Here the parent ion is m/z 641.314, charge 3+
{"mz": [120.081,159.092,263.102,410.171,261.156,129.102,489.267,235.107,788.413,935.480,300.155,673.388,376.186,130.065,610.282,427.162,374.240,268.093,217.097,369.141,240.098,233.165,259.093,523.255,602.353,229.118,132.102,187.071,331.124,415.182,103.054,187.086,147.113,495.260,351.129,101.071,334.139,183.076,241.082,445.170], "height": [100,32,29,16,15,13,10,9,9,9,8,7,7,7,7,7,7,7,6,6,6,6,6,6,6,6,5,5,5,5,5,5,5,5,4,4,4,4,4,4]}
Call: EEWLGSDAVFDALDLNK
Estimated confidence: high
Chemical formula: C86H128N20O30; Matched intensity: 74%; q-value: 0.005; Measured neutral mass: 1920.920 Da
Marked peaks:
| m/z | ion |
|---|---|
| 120.081 | imm(F) |
| 159.092 | imm(W) |
| 263.102 | int. FD |
| 261.156 | y2 |
| 129.102 | y1-H2O |
| 489.267 | y4 |
| 235.107 | int. FD-CO |
| 788.413 | y7 |
| 935.480 | y8 |
| 300.155 | int. DAL |
| 673.388 | y6 |
| 427.162 | b3-H2O |
| 374.240 | y3 |
| 259.093 | b2 |
| 602.353 | y5 |
| 229.118 | int. LD |
| 187.071 | int. DA |
| 331.124 | int. GSDA |
| 415.182 | int. DALD |
| 147.113 | y1 |
| 334.139 | int. FDA |
| 241.082 | b2-H2O |
| 445.170 | b3 |

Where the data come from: Source organism: Synechococcus elongatus PCC 7942 = FACHB-805. The sample: strain: PCC 7942; material: isolated thylakoid membranes; genotype: wild type; medium: BG11; treatment: growth light (40 µmol photons m-2 s-1); time: 14 days. Digest: trypsin. The spectra were recorded on Q Exactive.